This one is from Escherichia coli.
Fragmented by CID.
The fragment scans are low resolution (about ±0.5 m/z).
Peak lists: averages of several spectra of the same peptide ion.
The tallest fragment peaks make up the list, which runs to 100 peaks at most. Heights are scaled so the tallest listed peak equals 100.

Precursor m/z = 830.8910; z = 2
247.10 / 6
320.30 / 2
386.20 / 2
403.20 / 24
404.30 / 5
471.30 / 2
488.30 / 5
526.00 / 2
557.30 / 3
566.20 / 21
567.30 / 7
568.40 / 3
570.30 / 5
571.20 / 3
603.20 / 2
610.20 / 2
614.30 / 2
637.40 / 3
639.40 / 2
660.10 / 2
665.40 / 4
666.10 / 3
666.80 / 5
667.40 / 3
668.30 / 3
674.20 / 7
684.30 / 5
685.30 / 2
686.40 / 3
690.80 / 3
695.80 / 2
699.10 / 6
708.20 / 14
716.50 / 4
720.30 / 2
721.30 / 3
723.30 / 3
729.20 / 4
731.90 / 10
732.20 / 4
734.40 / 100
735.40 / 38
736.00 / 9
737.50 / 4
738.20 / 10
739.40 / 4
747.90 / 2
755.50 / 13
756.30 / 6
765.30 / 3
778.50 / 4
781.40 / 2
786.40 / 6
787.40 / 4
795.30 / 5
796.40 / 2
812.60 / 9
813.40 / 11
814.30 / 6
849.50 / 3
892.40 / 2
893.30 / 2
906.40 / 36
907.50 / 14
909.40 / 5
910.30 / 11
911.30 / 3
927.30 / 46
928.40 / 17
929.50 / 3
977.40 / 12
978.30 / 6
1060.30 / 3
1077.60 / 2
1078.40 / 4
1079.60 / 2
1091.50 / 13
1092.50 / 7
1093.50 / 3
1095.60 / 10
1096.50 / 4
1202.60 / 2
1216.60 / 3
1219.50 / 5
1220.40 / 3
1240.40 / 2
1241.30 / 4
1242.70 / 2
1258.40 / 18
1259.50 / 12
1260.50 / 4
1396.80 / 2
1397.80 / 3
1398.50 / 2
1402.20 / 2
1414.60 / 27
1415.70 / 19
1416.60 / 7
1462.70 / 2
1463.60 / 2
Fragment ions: 247.10 (y2) | 386.20 (y3-NH3) | 403.20 (y3) | 404.30 (y3 M+1) | 566.20 (y4) | 567.30 (y4 M+1) | 570.30 (b5) | 637.40 (y5) | 667.40 (b6-NH3) | 684.30 (b6) | 685.30 (b6 M+1) | 708.20 (b13(2+)) | 731.90 (y13(2+)) | 734.40 (y6) | 735.40 (y6 M+1) | 738.20 (b7-NH3) | 755.50 (b7) | 795.30 (b8-NH3) | 796.40 (b8-NH3 M+1) | 812.60 (b8) | 849.50 (y7) | 906.40 (y8) | 907.50 (y8 M+1) | 909.40 (b9-H2O) | 910.30 (b9-NH3) | 911.30 (b9-NH3 M+1) | 927.30 (b9) | 928.40 (b9 M+1) | 977.40 (y9) | 978.30 (y9 M+1) | 1077.60 (b11-H2O) | 1078.40 (b11-NH3) | 1079.60 (b11-NH3 M+1) | 1091.50 (y10) | 1092.50 (y10 M+1) | 1095.60 (b11) | 1096.50 (b11 M+1) | 1202.60 (y11-NH3) | 1219.50 (y11) | 1220.40 (y11 M+1) | 1258.40 (b12) | 1259.50 (b12 M+1) | 1414.60 (b13) | 1415.70 (b13 M+1) | 1462.70 (y13) | 1463.60 (y13 M+1)
Sequences that fit:
* VVDQQNAGDPAYRPM: 99%
Mods: none; Calculated mass: 1659.7675 Da; Backbone bonds with an ion: 11 of 14